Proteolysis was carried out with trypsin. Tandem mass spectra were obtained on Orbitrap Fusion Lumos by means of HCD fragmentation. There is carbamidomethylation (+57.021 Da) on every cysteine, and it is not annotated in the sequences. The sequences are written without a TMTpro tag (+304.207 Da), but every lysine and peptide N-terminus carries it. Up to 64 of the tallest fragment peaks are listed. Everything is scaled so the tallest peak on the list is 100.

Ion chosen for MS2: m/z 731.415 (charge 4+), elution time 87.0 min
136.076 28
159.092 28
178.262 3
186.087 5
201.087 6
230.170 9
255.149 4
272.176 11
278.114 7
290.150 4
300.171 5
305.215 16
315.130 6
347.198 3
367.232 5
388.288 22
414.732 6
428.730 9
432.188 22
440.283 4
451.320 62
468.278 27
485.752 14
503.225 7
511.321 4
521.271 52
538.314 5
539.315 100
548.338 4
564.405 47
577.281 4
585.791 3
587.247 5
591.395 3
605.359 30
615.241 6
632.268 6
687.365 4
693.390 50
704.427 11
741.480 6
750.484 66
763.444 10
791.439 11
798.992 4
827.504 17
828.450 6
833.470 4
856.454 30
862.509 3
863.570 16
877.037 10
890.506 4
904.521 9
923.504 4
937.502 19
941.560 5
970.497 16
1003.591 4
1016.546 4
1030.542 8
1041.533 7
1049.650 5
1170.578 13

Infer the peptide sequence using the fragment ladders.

The precursor has m/z 731.415 and charge 4+, which gives a neutral mass of 2921.631 Da.

y series, C-terminal residue first, counted from water plus a proton (19.018):
y1 451.320: +432.302 = K(+304.21)
y2 564.405: +113.085 = L/I
y3 750.484: +186.079 = W
y4 863.570: +113.086 = L/I
y5 1049.650: +186.080 = W
The last y ion falls 1872.99 short of MH+, which corresponds to a gap, not read here

For the b series, read from the N-terminus and start from a proton (1.007):
b1 468.278: +467.271 = Y with the terminal +304.21
b2 539.315: +71.037 = A
b4 693.390: +154.075 = perhaps G + P (order unknown)
b5 856.454: +163.064 = Y
b6 970.497: +114.043 = N
b7 1041.533: +71.036 = A
b8 1170.578: +129.045 = E

The complement of y 1049.650 lies 703.42 from b 1170.578: a gap, not read here

What the steps support is YA[gap 154.075]YNAE[gap 703.42]WLWLK; they leave the rest open. L is written for L/I.

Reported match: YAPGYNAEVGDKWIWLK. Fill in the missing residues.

PG weighs 154.074, for the gap of 154.075.
VGDK(tmtpro) weighs 703.419, for the gap of 703.42.
Peptide mass: 2921.626 Da (calculated).

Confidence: 99%
What each peak is: y1 = 451.320; y2 = 564.405; y3 = 750.484; y4 = 863.570; y5 = 1049.650; y6^2 = 741.480; y7^2 = 798.992; y8^2 = 827.504; y9^2 = 877.037; y10^2 = 941.560; b1 = 468.278; b2 = 539.315; b4 = 693.390; b5 = 856.454; b6 = 970.497; b7 = 1041.533; b8 = 1170.578; b12^2 = 937.502; b13^2 = 1030.542; y3-NH3^2 = 367.232; a1 = 440.283; a2 = 511.321; internal NA = 186.087; internal AE = 201.087; internal WI-CO = 272.176; internal YN = 278.114; internal WI = 300.171; internal NAE = 315.130; internal PGYN = 432.188; internal PGYNA = 503.225; internal DK = 548.338; internal GDK = 605.359; internal PGYNAE = 632.268; internal VGDK = 704.427; internal GDKW = 791.439; Y immonium = 136.076; W immonium = 159.092; intact tag = 305.215